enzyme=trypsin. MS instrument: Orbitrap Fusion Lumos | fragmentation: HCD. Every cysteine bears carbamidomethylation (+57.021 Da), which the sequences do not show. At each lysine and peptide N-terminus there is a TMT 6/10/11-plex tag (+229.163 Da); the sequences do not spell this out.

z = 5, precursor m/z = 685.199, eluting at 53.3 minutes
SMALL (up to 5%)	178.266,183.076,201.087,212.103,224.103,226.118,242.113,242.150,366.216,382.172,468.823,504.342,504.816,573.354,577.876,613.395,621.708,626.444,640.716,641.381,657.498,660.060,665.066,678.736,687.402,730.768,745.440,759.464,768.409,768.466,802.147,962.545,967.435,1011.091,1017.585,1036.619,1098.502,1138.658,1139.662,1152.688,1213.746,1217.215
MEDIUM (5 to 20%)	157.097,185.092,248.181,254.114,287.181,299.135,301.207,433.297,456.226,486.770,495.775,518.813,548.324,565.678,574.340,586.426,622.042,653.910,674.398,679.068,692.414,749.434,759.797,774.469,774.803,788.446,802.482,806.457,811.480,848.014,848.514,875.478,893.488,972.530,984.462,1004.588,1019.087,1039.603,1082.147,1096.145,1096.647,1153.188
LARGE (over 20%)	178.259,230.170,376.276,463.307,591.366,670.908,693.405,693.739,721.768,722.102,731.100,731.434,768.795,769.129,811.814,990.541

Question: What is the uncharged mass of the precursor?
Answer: Neutral mass: 3420.959 Da; formula: (m/z − 1.00728) × 5.

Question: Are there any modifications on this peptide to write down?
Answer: Negative.

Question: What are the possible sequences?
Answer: AYGASKPFGKPAGTGLLQPSGGTQSK (99%)

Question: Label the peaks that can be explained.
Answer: {"731.434": "b(16)+++ isotope", "693.739": "b(15)+++ isotope", "463.307": "y(2)", "693.405": "b(15)+++", "731.100": "b(16)+++", "769.129": "b(17)+++ isotope", "811.814": "b(18)+++ isotope", "230.170": "intact tag", "376.276": "y(1)", "768.795": "b(17)+++", "591.366": "y(3)", "990.541": "y(8)", "518.813": "b(6)++", "806.457": "y(6)", "811.480": "b(18)+++", "565.678": "b(10)+++", "893.488": "y(7)", "495.775": "y(8)++", "1096.647": "b(16)++ isotope", "574.340": "y(3)-NH3", "972.530": "y(8)-H2O", "674.398": "b(14)+++", "1153.188": "b(17)++ isotope", "1096.145": "b(16)++", "692.414": "y(4)", "301.207": "b(1)", "848.514": "b(10)++ isotope", "287.181": "y(3)-H2O++", "622.042": "b(12)+++ isotope", "749.434": "y(5)", "875.478": "y(7)-H2O", "157.097": "int. PS-CO", "185.092": "int. PS", "848.014": "b(10)++", "788.446": "y(6)-H2O", "486.770": "y(8)-H2O++", "1039.603": "b(15)++", "299.135": "int. PSGG", "1152.688": "b(17)++", "640.716": "b(13)+++", "242.113": "int. PSG", "224.103": "int. PSG-H2O", "621.708": "b(12)+++", "226.118": "int. QP", "366.216": "y(5)-H2O++", "1011.091": "b(14)++", "573.354": "y(3)-H2O", "1036.619": "b(6)", "242.150": "int. LQ"}

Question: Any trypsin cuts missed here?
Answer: Zero missed sites.

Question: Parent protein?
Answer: Replication protein A subunit (Rpa1, A0A8C2LNG9), residues 163 to 188.

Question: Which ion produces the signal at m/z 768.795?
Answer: The peak at m/z 768.795 is the ion b(17)+++, which here means the first 17 residues (AYGASKPFGKPAGTGLL), charge 3+.

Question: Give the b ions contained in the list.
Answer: b1, b6, b10, b12, b13, b14, b15, b16, b17 and b18.